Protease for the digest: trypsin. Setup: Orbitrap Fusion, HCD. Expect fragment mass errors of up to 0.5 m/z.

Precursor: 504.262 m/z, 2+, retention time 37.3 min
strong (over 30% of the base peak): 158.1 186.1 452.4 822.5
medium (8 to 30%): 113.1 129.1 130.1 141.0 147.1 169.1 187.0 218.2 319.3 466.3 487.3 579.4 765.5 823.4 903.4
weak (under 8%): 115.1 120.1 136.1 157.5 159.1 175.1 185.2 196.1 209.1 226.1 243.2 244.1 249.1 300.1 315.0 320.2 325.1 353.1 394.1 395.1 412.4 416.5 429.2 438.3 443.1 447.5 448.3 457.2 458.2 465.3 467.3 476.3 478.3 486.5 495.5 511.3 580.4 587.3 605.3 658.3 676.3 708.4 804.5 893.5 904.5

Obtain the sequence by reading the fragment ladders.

Precursor: m/z 504.262; charge: 2+; neutral mass: 1006.509 Da.

Reading the y ions from the C-terminus, with water plus a proton (19.018) as the start:
y1 147.1: +128.1 = K/Q
y2 218.2: +71.1 = A
y3 319.3: +101.1 = T
y4 466.3: +147.0 = F
y5 579.4: +113.1 = L/I
y6 708.4: +129.0 = E
y7 765.5: +57.1 = G
y8 822.5: +57.0 = G
y9 893.5: +71.0 = A
Step from the last y ion to MH+: 114.0 = N

b-ion ladder, read starting at the N-terminus, from a single proton (1.007):
b2 186.1: +185.1 = possibly A + N, or G + K/Q (order not shown)
b3 243.2: +57.1 = G
b4 300.1: +56.9 = G
b5 429.2: +129.1 = E

Peptide match NAGGELFTAK; calc. mass 1006.508 Da. Caveat: nothing in these steps tells L from I or K from Q.

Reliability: very high, 99%
Peak identities: immonium F = 120.1; y(1)-H2O+ = 129.1; y(1)+ = 147.1; a(2)+ = 158.1; b(2)-NH3+ = 169.1; b(2)+ = 186.1; y(2)+ = 218.2; b(3)-NH3+ = 226.1; b(3)+ = 243.2; b(4)+ = 300.1; y(3)+ = 319.3; b(5)+ = 429.2; y(4)-H2O+ = 448.3; y(4)+ = 466.3; y(4)+ iso1 = 467.3; y(5)+ = 579.4; y(5)+ iso1 = 580.4; y(6)+ = 708.4; y(7)+ = 765.5; y(8)-H2O+ = 804.5; y(8)+ = 822.5; y(8)+ iso1 = 823.4; y(9)+ = 893.5